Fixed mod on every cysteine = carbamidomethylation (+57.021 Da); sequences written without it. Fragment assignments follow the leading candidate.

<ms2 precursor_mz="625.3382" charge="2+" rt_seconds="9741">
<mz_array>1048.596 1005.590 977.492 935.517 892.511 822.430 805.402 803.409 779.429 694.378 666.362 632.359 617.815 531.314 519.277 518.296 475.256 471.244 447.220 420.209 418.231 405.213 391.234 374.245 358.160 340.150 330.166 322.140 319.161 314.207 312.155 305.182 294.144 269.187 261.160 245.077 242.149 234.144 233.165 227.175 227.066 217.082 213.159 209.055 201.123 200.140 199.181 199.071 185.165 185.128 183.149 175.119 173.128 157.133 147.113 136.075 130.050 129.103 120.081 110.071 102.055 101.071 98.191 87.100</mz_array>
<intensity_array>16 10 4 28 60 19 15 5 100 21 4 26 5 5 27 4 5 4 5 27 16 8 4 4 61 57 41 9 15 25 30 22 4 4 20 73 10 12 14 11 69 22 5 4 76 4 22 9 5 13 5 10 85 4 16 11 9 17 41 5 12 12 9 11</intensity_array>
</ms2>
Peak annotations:
mz,ion
147.11,y1 +K
234.14,y2 +S
305.18,y3 +A
420.21,y4 +D
519.28,y5 +V
632.36,y6 +L
779.43,y7 +F
892.51,y8 +I
1005.59,y9 +L
245.08,b2 +(+42.01)-DS
358.16,b3 +L
471.24,b4 +I
129.10,y1-H2O
227.07,b2-H2O
340.15,b3-H2O
130.05,a1
217.08,a2
330.17,a3
173.13,internal SL-CO
185.17,internal LV-CO
199.18,internal LI-CO
201.12,internal SL
213.16,internal LV
227.18,internal LI
233.17,internal IF-CO
261.16,internal IF
314.21,internal SLI
374.25,internal LIF
475.26,internal FLVD
120.08,immonium F
Leading candidate: (+42.01)-DSLIFLVDASK, 99%
Mass error: +1.3 ppm
Explained intensity: 74%
Cleavages seen: 9 of 10

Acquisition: organism=Homo sapiens. Recorded for this sample: material: cultured cells; medium: RPMI 1640 with 10% fetal calf serum. The digestion used trypsin. Fragmentation type: HCD.